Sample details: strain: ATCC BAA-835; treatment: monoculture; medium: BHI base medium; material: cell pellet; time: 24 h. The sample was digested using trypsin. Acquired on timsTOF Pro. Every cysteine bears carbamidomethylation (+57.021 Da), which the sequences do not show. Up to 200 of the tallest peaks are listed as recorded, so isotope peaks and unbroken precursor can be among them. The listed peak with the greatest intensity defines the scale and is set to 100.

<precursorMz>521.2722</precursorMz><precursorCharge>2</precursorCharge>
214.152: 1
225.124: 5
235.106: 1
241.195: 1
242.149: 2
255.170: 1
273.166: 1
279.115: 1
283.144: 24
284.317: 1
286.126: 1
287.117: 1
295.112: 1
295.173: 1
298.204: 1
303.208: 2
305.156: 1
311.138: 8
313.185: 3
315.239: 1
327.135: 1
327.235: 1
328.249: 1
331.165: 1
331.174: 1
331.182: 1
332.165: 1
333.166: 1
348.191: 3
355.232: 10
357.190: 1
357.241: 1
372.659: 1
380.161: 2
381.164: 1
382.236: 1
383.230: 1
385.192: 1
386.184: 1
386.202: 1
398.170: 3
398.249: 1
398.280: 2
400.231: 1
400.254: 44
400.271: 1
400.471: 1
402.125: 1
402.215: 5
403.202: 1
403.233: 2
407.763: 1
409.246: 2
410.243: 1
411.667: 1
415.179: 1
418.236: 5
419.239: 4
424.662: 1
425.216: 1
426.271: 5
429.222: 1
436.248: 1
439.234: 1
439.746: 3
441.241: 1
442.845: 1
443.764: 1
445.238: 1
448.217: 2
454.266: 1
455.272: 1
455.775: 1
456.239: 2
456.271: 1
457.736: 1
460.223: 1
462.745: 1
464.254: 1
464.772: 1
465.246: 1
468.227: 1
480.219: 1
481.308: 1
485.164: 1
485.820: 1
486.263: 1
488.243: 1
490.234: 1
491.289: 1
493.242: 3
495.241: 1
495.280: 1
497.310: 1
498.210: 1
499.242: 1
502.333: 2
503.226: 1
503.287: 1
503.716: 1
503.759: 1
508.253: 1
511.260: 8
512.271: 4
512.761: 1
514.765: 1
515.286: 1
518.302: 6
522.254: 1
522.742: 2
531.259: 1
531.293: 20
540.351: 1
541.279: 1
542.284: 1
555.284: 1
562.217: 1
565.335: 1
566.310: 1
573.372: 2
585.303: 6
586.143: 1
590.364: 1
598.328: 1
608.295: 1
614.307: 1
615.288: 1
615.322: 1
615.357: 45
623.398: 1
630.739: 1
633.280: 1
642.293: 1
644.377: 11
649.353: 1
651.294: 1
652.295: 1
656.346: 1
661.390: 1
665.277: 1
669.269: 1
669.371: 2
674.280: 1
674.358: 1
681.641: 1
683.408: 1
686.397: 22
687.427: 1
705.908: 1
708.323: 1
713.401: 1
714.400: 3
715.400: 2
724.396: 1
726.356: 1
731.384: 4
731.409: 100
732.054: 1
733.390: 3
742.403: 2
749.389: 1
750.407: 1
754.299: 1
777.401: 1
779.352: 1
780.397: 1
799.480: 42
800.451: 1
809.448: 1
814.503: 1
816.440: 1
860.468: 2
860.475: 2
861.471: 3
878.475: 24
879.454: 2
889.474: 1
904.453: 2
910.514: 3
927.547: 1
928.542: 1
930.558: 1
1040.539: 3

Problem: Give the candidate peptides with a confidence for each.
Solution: YFSLMPGVK (firm, 99%)

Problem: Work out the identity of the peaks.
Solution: 731.409 (y7), 400.254 (y4), 283.144 (a2), 878.475 (y8), 531.293 (y5), 644.377 (y6), 311.138 (b2), 511.260 (b4), 512.271 (prec-H2O++), 348.191 (int(FSL)), 398.170 (b3), 439.746 (y8++), 493.242 (b4-H2O), 860.468 (y8-H2O), 380.161 (b3-H2O), 385.192 (int(MPGV)), 512.761 (prec-NH3++), 235.106 (int(FS)), 713.401 (y7-H2O), 381.164 (b3-H2O iso1), 383.230 (y4-NH3), 642.293 (b5), 332.165 (int(SLM))